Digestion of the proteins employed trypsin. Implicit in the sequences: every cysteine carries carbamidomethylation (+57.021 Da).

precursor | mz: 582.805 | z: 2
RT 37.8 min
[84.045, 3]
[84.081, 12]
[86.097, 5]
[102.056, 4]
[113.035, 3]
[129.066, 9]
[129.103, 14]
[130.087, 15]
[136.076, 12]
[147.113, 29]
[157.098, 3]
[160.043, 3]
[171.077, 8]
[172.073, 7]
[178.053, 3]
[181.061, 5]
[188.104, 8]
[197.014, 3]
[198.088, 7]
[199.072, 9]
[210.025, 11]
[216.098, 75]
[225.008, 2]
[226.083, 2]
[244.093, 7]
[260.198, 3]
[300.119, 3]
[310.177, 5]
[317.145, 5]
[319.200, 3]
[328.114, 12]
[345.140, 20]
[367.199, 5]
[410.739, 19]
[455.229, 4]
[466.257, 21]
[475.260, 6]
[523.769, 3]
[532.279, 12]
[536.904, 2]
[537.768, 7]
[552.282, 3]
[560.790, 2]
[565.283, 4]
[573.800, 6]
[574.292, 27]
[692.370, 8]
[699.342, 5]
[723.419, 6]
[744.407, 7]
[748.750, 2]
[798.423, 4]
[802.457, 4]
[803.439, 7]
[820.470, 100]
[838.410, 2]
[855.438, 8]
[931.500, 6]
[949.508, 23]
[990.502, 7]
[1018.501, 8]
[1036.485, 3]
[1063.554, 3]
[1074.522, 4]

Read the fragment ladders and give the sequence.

The 2+ precursor at m/z 582.805 corresponds to a neutral mass of 1163.595 Da.

y ions read from the C-terminal end; the starting point is water plus a proton (19.018):
y1 147.113: +128.095 = K
y2 310.177: +163.064 = Y
y3 367.199: +57.022 = G
y 723.419: +356.220 = unidentified residues
y 820.470: +97.051 = P
y 949.508: +129.038 = E
y 1063.554: +114.046 = N
What remains between the final y ion and the whole peptide (MH+)? 101.05 = T

From a start of one proton (1.007), the b ions read from the N-terminal end:
b2 216.098: +215.091 = possibly N + T, or Q + S (order not shown)
b3 345.140: +129.042 = E
b 699.342: +354.202 = unidentified residues
b 798.423: +99.081 = V
b 855.438: +57.015 = G
b 1018.501: +163.063 = Y
Gap from the last b ion to MH+ - H2O: 128.09 = K

Across the two ladders, b 699.342 to the complement of y 723.419: 257.15 = possibly E + K, or R + T (order not shown)

What the steps support is TNEP[257.15 Da]VGYK; they leave the rest open.

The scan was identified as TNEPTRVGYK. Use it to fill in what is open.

Gap 257.15 -> TR (257.149)
Its calculated mass is 1163.593 Da, and the precursor gives 1163.595.

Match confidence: 99%
Explained peaks:
84.045	Imm-E-H2O
84.081	Imm-K-NH3
102.056	Imm-E
129.103	y1-H2O
130.087	y1-NH3
136.076	Imm-Y
147.113	y1
157.098	internal VG
188.104	a2
198.088	b2-H2O
199.072	b2-NH3
216.098	b2
226.083	internal NE-H2O
244.093	internal NE
310.177	y2
317.145	a3
328.114	b3-NH3
345.140	b3
367.199	y3
410.739	y7^2+
475.260	y8^2+
523.769	y9-NH3^2+
532.279	y9^2+
573.800	precursor-H2O^2+
574.292	precursor-NH3^2+
699.342	b6
723.419	y6
798.423	b7
802.457	y7-H2O
803.439	y7-NH3
820.470	y7
838.410	b8-NH3
855.438	b8
931.500	y8-H2O
949.508	y8
990.502	a9
1018.501	b9
1063.554	y9